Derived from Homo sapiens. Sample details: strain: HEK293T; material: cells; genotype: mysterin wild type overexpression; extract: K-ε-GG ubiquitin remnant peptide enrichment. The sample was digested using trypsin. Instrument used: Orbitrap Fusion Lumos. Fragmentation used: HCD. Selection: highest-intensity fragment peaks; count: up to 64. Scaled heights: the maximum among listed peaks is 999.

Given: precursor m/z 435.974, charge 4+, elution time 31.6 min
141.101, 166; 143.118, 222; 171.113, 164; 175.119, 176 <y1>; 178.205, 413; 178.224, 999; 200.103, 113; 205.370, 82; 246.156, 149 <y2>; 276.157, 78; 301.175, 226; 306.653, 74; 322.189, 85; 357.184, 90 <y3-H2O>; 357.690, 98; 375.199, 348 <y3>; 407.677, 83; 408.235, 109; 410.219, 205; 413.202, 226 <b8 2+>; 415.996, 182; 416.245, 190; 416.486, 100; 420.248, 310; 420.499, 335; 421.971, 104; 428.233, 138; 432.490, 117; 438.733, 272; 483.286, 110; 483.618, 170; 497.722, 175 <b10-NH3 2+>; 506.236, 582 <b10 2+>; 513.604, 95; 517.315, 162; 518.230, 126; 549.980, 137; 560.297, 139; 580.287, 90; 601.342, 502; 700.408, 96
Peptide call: RSASASHQADIK[GG]EAR
Estimated confidence: fairly high
Alternative assignments: none found
Chemical formula: C69H117N27O26
Calculated monoisotopic mass: 1739.8663 Da
Protein: Delta(14)-sterol reductase LBR (LBR, Q14739)
Residues: 96-110
Organism: Homo sapiens
Neutral mass: 1739.867 Da